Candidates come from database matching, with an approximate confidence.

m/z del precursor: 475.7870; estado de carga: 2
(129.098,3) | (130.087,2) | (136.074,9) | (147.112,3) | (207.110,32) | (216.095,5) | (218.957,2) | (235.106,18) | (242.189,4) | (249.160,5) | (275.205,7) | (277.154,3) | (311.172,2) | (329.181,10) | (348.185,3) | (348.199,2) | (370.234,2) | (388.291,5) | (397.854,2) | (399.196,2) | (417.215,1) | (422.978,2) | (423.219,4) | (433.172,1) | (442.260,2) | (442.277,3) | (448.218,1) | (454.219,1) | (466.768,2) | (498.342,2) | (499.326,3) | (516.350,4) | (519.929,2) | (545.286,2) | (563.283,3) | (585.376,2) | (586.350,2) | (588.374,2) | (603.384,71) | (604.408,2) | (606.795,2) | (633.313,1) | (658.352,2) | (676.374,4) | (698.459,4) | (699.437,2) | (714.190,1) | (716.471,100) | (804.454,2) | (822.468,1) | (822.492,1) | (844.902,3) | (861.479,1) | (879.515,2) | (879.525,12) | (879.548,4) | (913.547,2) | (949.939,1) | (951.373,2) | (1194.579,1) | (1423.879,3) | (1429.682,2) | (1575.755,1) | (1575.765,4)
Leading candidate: AYISQLKK (confidence 99%)
Modified residues: none | Molecular formula: C44H75N11O12 | Theoretical neutral mass: 949.5597 Da | Mass error: -0.2 ppm | Intensity explained: 80% | Bond coverage: 7 of 7 | Observed mass: 949.559 Da | Residues whose order the peaks leave open: none
Annotated peaks: 147.112 [y1], 275.205 [y2], 388.291 [y3], 516.350 [y4], 603.384 [y5], 716.471 [y6], 879.525 [y7], 235.106 [b2], 348.185 [b3], 563.283 [b5], 676.374 [b6], 804.454 [b7], 130.087 [y1-NH3], 499.326 [y4-NH3], 585.376 [y5-H2O], 586.350 [y5-NH3], 698.459 [y6-H2O], 699.437 [y6-NH3], 417.215 [b4-H2O], 658.352 [b6-H2O], 207.110 [a2], 249.160 [int. YI-CO], 277.154 [int. YI], 311.172 [int. ISQ-H2O], 329.181 [int. ISQ], 136.074 [Y immonium]

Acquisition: The digestion used trypsin. Recorded on Q Exactive HF.